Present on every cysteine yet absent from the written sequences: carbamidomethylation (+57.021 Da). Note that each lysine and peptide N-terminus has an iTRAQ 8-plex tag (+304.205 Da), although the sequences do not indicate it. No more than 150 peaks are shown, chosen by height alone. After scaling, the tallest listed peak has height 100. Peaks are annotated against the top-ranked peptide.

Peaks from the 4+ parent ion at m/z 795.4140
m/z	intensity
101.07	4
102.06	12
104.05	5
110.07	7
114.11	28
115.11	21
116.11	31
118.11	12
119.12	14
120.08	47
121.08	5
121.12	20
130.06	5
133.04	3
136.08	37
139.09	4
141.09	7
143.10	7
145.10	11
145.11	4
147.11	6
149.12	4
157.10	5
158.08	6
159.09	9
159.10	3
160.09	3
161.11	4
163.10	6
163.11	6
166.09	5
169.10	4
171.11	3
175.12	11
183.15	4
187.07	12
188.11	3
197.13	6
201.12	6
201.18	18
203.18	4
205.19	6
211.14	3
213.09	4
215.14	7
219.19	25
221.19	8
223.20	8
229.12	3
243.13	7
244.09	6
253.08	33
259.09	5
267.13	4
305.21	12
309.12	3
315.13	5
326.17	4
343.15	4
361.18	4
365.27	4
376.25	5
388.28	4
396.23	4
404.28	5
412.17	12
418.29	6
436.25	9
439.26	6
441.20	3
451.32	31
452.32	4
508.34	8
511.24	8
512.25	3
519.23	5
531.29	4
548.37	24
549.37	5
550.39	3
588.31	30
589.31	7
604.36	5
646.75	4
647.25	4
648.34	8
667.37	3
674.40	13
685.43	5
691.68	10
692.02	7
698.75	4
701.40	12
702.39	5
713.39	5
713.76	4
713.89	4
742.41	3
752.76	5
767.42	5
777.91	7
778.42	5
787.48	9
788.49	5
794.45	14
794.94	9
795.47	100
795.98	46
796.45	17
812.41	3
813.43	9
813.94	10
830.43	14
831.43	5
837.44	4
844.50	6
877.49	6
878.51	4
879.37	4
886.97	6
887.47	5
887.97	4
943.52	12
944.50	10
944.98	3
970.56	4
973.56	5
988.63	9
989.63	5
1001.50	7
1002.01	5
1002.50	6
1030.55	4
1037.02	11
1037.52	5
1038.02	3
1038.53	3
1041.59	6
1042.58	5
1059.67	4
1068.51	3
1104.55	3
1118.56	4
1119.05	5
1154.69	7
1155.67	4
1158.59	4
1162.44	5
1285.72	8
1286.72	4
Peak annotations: 175.12 [y1], 361.18 [y3], 531.29 [y5], 588.31 [y6], 701.40 [y7], 830.43 [y8], 943.52 [y9], 376.25 [b1], 604.36 [b3], 713.39 [b7 2+], 777.91 [b8 2+], 813.43 [b9 2+], 886.97 [b10 2+], 1001.50 [b12 2+], 1037.02 [b13 2+], 1118.56 [b14 2+], 812.41 [y8-H2O], 102.06 [Imm-E], 104.05 [Imm-M], 136.08 [Imm-Y], 114.11 [reporter], 115.11 [reporter], 116.11 [reporter], 118.11 [reporter], 119.12 [reporter], 121.12 [reporter], 589.31 [y6 13C], 713.89 [b7 2+ 13C], 778.42 [b8 2+ 13C], 831.43 [y8 13C], 887.47 [b10 2+ 13C], 887.97 [b10 2+ 13C2], 1002.01 [b12 2+ 13C], 1002.50 [b12 2+ 13C2], 1037.52 [b13 2+ 13C], 1038.02 [b13 2+ 13C2], 1119.05 [b14 2+ 13C]
Best candidate: ALDEEMKEAFNN[+0.9840]AYLELGGLGER - 0.45; alternatively ALDEEMKEAFN[+0.9840]NAYLELGGLGER - 0.40; alternatively ALDEEMKEAFNNAYLELGGLGER at M+1 - 0.10

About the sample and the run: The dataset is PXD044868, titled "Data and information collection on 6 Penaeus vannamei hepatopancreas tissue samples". Material from Penaeus vannamei was analysed. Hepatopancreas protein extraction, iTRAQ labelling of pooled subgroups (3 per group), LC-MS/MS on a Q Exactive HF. Recorded for this sample: material: hepatopancreas; treatment: white spot syndrome virus infection; time: 12 h post infection. Digestion was done with trypsin. Note that the instrument was Q Exactive HF.